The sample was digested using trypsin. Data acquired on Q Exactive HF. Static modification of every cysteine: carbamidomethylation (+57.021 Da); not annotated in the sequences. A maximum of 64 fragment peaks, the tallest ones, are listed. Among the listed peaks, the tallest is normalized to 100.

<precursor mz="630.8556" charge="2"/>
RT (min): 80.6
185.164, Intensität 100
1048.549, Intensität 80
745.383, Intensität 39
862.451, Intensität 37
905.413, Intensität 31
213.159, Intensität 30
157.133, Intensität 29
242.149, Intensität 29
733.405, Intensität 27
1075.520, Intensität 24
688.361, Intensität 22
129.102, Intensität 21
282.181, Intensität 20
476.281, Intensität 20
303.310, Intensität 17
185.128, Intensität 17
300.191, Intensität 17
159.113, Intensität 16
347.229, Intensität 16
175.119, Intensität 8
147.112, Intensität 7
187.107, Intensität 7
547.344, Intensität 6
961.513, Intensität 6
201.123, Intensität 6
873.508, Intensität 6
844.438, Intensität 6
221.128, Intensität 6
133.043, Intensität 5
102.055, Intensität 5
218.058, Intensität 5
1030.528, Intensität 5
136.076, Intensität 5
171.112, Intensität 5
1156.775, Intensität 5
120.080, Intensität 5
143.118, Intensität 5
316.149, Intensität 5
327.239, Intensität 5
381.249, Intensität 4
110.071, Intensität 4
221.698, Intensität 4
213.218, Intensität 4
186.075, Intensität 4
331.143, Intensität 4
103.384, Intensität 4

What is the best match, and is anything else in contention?
VISVEGESLTVK [99%]

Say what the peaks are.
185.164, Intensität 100 [a2]
1048.549, Intensität 80 [y10]
745.383, Intensität 39 [?]
862.451, Intensität 37 [y8]
905.413, Intensität 31 [?]
213.159, Intensität 30 [b2]
157.133, Intensität 29 [?]
242.149, Intensität 29 [?]
733.405, Intensität 27 [y7]
1075.520, Intensität 24 [?]
688.361, Intensität 22 [?]
129.102, Intensität 21 [y1-18]
282.181, Intensität 20 [b3-18]
476.281, Intensität 20 [?]
303.310, Intensität 17 [?]
185.128, Intensität 17 [?]
300.191, Intensität 17 [b3]
159.113, Intensität 16 [SV-28 internal]
347.229, Intensität 16 [y3]
175.119, Intensität 8 [?]
147.112, Intensität 7 [y1]
187.107, Intensität 7 [SV internal]
547.344, Intensität 6 [y5]
961.513, Intensität 6 [y9]
201.123, Intensität 6 [IS internal]
873.508, Intensität 6 [?]
844.438, Intensität 6 [y8-18]
221.128, Intensität 6 [?]
133.043, Intensität 5 [?]
102.055, Intensität 5 [E immonium]
218.058, Intensität 5 [?]
1030.528, Intensität 5 [?]
136.076, Intensität 5 [?]
171.112, Intensität 5 [?]
1156.775, Intensität 5 [?]
120.080, Intensität 5 [?]
143.118, Intensität 5 [?]
316.149, Intensität 5 [SVE internal]
327.239, Intensität 5 [?]
381.249, Intensität 4 [b4-18]
110.071, Intensität 4 [?]
221.698, Intensität 4 [?]
213.218, Intensität 4 [?]
186.075, Intensität 4 [?]
331.143, Intensität 4 [?]
103.384, Intensität 4 [?]

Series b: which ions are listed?
b2 and b3.

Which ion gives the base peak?
It is a2 at m/z 185.164: the first 2 residues (VI), charge 1+, minus CO.